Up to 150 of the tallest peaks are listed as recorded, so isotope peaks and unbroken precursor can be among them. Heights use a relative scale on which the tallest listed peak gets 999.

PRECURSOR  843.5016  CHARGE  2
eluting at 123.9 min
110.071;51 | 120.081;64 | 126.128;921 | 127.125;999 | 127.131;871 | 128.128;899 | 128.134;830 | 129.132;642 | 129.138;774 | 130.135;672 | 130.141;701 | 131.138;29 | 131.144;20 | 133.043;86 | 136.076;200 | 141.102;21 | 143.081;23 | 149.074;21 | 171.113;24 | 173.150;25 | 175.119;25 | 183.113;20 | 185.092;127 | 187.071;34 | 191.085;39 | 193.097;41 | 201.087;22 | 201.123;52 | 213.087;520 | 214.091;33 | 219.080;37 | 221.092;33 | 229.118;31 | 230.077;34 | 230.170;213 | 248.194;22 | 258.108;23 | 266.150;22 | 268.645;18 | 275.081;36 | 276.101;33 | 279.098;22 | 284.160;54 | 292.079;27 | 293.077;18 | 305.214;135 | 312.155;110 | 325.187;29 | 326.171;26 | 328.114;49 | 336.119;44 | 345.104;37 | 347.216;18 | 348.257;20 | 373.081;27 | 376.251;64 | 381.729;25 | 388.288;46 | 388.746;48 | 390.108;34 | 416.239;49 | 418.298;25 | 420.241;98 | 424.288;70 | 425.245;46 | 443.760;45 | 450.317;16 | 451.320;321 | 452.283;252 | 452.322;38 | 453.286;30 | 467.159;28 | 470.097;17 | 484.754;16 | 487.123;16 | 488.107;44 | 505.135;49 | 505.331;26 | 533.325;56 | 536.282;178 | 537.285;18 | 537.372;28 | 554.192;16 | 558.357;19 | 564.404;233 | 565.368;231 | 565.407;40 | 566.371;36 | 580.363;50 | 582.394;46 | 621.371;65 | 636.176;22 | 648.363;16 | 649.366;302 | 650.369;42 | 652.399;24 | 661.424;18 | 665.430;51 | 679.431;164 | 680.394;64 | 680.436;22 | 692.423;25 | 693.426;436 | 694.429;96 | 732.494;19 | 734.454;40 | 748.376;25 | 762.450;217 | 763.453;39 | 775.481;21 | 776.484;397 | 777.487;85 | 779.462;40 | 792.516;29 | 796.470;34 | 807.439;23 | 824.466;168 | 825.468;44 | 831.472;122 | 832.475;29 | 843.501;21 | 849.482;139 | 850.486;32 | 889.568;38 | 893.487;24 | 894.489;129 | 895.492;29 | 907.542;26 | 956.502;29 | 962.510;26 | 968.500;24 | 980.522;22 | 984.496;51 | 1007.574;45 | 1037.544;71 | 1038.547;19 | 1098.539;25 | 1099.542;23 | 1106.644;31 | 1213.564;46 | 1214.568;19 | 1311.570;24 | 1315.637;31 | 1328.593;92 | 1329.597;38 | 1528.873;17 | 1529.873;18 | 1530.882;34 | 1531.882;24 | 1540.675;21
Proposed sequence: [TMTpro]-DLFVDLVEK[TMTpro] (high)
Modifications: a TMTpro tag on the N-terminus and a TMTpro tag on K9
Formula: C66[13C]14H130N12[15N]4O22
Precursor mass error: -0.6 ppm
Explained intensity: 55%
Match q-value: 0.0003
Stretches of unproven order: none
Fragment ions: 120.08 -> imm(F), 126.13 -> tag reporter, 127.13 -> tag reporter, 127.13 -> tag reporter, 128.13 -> tag reporter, 128.13 -> tag reporter, 129.13 -> tag reporter, 129.14 -> tag reporter, 130.14 -> tag reporter, 130.14 -> tag reporter, 131.14 -> tag reporter, 131.14 -> tag reporter, 305.21 -> cleaved tag, 420.24 -> b1, 451.32 -> y1, 452.32 -> y1 isotope, 505.33 -> a2, 533.33 -> b2, 580.36 -> y2, 652.40 -> a3, 661.42 -> y3-H2O, 679.43 -> y3, 680.39 -> b3, 680.44 -> y3 isotope, 779.46 -> b4, 792.52 -> y4, 843.50 -> precursor++, 894.49 -> b5, 895.49 -> b5 isotope, 907.54 -> y5, 1007.57 -> b6, 1106.64 -> b7
Probably co-isolated: [TMTpro]-FLQMC[Carbamidomethyl]NDDPDVLPDLK[TMTpro], charge 3, m/z 843.44; its peaks: 564.40 -> y2, 565.37 -> b2, 693.43 -> b3, 776.48 -> y4, 824.47 -> b4, 889.57 -> y5, 984.50 -> b5, 1098.54 -> b6, 1213.56 -> b7, 1328.59 -> b8, 1540.68 -> b10

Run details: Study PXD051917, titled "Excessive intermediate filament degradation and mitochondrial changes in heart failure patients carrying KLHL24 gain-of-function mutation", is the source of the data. Sample organism: Homo sapiens. Proteolysis: trypsin. Acquisition: HCD on Orbitrap Exploris 480.